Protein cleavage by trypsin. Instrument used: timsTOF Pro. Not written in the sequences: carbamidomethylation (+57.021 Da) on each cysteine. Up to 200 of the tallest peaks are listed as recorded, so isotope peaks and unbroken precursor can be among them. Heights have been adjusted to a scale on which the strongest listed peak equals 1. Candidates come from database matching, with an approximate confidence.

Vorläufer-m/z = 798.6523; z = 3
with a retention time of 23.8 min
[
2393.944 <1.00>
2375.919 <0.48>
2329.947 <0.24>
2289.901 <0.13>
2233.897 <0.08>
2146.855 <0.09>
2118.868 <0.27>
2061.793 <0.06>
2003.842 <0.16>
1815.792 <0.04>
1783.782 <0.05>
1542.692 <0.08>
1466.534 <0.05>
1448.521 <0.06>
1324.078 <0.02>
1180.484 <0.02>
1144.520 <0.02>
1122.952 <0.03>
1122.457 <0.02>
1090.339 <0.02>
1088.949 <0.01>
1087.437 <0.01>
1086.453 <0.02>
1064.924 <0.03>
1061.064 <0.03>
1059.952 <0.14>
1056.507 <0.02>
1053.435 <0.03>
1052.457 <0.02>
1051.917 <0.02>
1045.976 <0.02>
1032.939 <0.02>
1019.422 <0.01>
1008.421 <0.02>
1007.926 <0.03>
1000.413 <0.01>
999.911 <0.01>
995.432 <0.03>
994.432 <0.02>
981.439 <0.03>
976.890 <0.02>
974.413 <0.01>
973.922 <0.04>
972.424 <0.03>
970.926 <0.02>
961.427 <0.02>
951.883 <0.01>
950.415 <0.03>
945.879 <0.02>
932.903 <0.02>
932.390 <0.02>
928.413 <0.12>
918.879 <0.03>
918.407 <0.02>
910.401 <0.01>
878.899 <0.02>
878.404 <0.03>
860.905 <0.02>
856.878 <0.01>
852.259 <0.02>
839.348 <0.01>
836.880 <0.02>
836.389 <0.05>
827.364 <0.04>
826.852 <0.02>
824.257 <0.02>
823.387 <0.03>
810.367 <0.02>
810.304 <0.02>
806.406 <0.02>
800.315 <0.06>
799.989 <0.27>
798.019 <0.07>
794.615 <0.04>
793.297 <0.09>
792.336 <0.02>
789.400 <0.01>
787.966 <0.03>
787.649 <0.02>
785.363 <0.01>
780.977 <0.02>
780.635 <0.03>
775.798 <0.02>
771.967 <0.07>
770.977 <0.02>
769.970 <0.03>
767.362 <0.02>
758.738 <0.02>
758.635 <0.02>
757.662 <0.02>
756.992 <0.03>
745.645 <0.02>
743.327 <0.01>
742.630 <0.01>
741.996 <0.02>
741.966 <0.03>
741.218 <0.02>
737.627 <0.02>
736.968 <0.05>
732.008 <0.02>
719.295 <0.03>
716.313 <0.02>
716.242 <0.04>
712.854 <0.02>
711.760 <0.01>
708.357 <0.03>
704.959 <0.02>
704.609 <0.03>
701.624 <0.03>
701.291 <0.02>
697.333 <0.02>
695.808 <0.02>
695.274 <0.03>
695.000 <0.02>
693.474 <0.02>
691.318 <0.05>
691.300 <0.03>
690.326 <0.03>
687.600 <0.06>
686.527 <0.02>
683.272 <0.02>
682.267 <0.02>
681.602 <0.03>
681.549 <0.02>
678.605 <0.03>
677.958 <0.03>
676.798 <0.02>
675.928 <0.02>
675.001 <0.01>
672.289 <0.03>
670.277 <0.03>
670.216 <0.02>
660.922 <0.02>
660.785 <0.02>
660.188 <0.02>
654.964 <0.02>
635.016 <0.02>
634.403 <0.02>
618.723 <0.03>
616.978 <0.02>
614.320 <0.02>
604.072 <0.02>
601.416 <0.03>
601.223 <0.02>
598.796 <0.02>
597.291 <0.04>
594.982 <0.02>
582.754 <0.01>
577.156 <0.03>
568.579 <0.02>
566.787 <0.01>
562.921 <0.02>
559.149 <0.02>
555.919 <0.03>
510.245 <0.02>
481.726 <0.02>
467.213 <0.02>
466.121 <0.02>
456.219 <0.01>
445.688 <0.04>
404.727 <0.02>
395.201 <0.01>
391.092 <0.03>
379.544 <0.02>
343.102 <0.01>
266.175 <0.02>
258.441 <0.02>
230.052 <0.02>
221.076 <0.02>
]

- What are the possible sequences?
  CDDGEM(ox)QYGEHKPICSHLDS
How sure: 0.99
Other contenders: none found

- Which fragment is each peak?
  2393.94: parent+ | 2118.87: y_18+ | 2003.84: y_17+ | 1059.95: y_18++ | 928.41: y_8+ | 2233.90: y_19+ | 1542.69: y_13+ | 1448.52: b_12-H2O+ | 1466.53: b_12+ | 973.92: y_16++ | 827.36: y_14-NH3++ | 597.29: y_10++ | 391.09: b_3+ | 577.16: b_5+ | 690.33: y_12++ | 1056.51: y_9+ | 824.26: a_7+ | 559.15: b_5-H2O+ | 852.26: b_7+ | 221.08: y_2+ | 395.20: internal-EHK | 910.40: y_8-H2O+ | 1087.44: b_18++